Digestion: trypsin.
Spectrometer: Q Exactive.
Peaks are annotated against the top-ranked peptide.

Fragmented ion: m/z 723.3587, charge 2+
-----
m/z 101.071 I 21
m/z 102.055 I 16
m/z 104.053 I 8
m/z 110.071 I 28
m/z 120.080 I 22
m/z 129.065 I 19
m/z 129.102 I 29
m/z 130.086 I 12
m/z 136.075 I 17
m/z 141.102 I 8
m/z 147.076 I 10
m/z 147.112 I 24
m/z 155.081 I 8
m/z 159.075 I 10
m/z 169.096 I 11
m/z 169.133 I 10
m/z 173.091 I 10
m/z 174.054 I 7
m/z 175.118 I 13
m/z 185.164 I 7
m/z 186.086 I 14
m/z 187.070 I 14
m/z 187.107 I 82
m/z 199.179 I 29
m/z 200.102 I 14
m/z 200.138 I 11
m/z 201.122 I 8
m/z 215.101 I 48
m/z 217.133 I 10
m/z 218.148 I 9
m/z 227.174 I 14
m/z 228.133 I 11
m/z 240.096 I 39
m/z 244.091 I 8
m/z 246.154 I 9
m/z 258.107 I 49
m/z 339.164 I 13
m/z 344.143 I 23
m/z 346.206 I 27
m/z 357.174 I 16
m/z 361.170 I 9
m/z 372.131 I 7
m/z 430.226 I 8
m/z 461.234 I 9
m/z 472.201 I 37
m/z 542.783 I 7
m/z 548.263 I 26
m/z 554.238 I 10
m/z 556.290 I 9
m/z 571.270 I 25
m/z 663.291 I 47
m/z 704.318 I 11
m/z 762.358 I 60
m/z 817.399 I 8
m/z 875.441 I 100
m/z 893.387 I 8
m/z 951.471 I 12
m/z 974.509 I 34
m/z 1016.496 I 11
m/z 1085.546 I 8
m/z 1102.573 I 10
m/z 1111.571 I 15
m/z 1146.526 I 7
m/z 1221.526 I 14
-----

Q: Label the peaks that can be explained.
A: 101.071 immonium Q; 102.055 immonium E; 129.065 internal-GA; 129.102 y1-H2O+; 130.086 y1-NH3+; 147.112 y1+; 187.107 a2+; 200.102 internal-GAA; 200.138 y2-H2O+; 201.122 y2-NH3+; 215.101 b2+; 218.148 y2+; 228.133 internal-QV; 240.096 internal-EQ-H2O; 244.091 internal-DGA; 258.107 internal-EQ; 339.164 internal-VEQ-H2O; 344.143 b3+; 346.206 y4+; 357.174 internal-VEQ; 461.234 y5+; 472.201 b4+; 542.783 y11-H2O++; 548.263 y6+; 554.238 b5-NH3+; 571.270 b5+; 663.291 y7+; 762.358 y8+; 875.441 y9+; 974.509 y10+; 1085.546 y11-NH3+; 1102.573 y11+

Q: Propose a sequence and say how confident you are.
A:
  DVEQVLVDSDGAAK 0.99

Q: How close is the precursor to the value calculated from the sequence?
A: The mass error is -1.2 ppm, as the calculated m/z is 723.3596.

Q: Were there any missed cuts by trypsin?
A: There are none.

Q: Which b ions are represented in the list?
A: b2, b3, b4 and b5.